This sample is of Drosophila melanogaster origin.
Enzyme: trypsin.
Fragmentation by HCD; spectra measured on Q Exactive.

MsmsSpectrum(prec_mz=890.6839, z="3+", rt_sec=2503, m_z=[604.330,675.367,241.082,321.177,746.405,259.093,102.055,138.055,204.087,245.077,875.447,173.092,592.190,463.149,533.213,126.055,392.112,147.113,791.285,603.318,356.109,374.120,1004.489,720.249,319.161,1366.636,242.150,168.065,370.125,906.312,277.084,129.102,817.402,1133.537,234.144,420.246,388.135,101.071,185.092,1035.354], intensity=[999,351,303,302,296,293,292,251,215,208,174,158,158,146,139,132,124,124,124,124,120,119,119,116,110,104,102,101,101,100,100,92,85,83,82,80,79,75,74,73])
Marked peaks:
| m/z | ion |
|---|---|
| 147.11 | y1 |
| 234.14 | y2 |
| 321.18 | y3 |
| 420.25 | y4 |
| 604.33 | y6 |
| 675.37 | y7 |
| 746.41 | y8 |
| 875.45 | y9 |
| 1004.49 | y10 |
| 1133.54 | y11 |
| 277.08 | b2 |
| 392.11 | b3 |
| 463.15 | b4 |
| 592.19 | b5 |
| 720.25 | b6 |
| 791.29 | b7 |
| 906.31 | b8 |
| 1035.35 | b9 |
| 129.10 | y1-18 |
| 185.09 | PS internal |
| 241.08 | EE-18 internal |
| 245.08 | ED internal |
| 259.09 | EE internal |
| 356.11 | DEE-18 internal |
| 370.13 | EEE-18 internal |
| 374.12 | DEE internal |
| 388.14 | EEE internal |
| 101.07 | imm Q |
| 102.06 | imm E |
Candidate: M[+15.9949]EDAEQADEEDEEEEEAAPSVSSK
Conf.: 0.99
Molecular formula: C104H160N26O54S | Mass error: +0.2 ppm | Matched intensity: 78% | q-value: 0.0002 | Protein's organism: Drosophila melanogaster